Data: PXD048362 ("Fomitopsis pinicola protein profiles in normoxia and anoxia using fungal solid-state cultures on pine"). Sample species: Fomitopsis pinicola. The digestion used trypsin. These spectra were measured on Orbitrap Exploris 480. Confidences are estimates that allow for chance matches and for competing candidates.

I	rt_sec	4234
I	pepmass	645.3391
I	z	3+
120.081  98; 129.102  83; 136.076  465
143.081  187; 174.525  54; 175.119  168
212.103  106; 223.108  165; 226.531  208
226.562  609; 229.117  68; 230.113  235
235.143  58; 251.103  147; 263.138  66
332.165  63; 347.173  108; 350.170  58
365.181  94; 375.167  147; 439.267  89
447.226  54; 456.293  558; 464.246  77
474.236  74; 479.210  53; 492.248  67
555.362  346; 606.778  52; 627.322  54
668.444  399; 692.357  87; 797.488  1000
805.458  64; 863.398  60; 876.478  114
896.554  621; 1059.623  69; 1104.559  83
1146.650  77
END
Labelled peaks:
175.119 → y1 +R
692.357 → y5
876.478 → y7 +AL
1104.559 → y9 +PM
464.246 → b10(2+)
Peptide call: SGAGTTLKNPMALC(+57.02)MLIR - very likely
Elemental formula: C81H144N24O24S3; Calculated mass: 1932.9947 Da; Error: +0.4 ppm; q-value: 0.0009
Likely interfering peptide: AASYVELVPLAR, 2+, precursor 644.87. Ions: b2 143.081, b3 230.113, y4 456.293, b5 492.248, y5 555.362, y6 668.444, y7 797.488, y8 896.554, y9 1059.623, y10 1146.650